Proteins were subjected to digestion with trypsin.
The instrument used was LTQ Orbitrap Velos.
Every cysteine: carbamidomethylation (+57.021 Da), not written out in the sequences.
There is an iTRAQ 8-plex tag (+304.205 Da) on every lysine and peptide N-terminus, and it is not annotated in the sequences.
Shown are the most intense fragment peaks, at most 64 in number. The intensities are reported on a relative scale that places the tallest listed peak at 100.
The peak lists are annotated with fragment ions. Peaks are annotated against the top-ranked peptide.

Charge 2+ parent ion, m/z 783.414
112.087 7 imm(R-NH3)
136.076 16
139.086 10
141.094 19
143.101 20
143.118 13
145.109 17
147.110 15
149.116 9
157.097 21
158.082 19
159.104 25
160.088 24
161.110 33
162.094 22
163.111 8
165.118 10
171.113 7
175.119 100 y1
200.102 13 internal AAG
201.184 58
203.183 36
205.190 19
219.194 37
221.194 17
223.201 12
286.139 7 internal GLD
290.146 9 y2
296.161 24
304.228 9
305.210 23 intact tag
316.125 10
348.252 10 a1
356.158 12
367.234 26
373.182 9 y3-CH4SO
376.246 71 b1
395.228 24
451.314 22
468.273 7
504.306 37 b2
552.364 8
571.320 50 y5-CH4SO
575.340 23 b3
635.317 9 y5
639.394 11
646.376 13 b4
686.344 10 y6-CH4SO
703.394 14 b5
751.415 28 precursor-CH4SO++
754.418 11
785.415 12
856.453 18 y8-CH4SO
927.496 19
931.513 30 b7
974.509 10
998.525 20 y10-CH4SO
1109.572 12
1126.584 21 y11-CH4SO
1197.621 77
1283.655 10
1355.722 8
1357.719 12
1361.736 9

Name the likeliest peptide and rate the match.
AQAAGLDVVM(+15.99)DR 0.99

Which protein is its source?
CoA-binding domain-containing protein (PTTT1_LOCUS14080, A0A8J9X1X9), residues 117 to 128.

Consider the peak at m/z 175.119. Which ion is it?
At m/z 175.119: y1, corresponding to the last residue (R), charge 1+.